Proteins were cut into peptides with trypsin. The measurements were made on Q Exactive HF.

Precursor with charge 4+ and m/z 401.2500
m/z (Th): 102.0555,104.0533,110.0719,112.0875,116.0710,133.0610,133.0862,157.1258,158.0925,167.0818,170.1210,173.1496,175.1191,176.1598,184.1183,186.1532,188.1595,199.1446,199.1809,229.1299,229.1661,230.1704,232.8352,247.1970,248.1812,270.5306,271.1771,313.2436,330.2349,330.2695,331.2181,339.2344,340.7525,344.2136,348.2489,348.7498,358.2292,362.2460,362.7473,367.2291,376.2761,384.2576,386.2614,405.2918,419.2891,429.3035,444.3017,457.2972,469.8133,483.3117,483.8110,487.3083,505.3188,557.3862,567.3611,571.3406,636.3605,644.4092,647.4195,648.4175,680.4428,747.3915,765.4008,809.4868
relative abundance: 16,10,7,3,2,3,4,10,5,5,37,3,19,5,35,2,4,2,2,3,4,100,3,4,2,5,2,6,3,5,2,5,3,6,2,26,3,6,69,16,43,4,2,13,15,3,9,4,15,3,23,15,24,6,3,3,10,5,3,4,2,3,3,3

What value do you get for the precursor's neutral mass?
Using (m/z − 1.00728) × 4, the mass is 1600.971 Da.

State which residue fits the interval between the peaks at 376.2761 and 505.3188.
The residue mass of glutamate (E) is 129.0426, which matches the gap of 129.0427.

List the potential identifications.
1. (tmt)-HK(tmt)LEMEK(tmt) [99%]

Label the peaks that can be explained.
{"imm. E": 102.06, "imm. M": 104.05, "imm. H": 110.07, "b1++": 184.12, "cleaved tag": 230.17, "a1": 339.23, "b2++": 362.75, "b1": 367.23, "y1": 376.28, "b3++": 419.29, "b4++": 483.81, "y2-H2O": 487.31, "y2": 505.32, "y3": 636.36, "y4-H2O": 747.39, "y4": 765.40}

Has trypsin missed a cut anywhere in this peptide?
Yes; the enzyme missed 1, after K2.

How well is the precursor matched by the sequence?
The expected m/z is 401.2468, making the error +8.1 ppm.

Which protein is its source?
Nexilin (Nexn, Q7TPW1), residues 330 to 336.